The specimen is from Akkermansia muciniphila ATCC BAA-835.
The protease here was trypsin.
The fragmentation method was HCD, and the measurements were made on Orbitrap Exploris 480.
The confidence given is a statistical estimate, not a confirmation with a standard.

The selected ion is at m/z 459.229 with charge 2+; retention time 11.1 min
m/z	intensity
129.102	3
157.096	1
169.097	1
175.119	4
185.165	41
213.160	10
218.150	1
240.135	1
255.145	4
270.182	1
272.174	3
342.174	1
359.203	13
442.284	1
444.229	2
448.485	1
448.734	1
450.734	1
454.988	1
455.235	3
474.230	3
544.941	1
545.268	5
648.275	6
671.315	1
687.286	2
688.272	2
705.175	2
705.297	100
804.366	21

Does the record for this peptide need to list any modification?
No, none.

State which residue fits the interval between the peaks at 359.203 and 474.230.
Spacing 115.027 -> aspartate (D), residue mass 115.027.

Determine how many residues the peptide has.
9 amino acid residues.

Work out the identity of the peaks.
175.119: y1 +R, 272.174: y2 +P, 359.203: y3 +S, 474.230: y4 +D, 545.268: y5 +A, 648.275: y6 +C, 705.297: y7 +G, 804.366: y8 +V, 213.160: b2 +IV, 270.182: b3 +G, 444.229: b5 +CA, 255.145: y2-NH3, 342.174: y3-NH3, 687.286: y7-H2O, 688.272: y7-NH3, 185.165: a2, 129.102: internal VG-CO, 157.096: internal VG

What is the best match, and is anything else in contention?
IVGCADSPR, probability 99%

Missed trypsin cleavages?
No, none.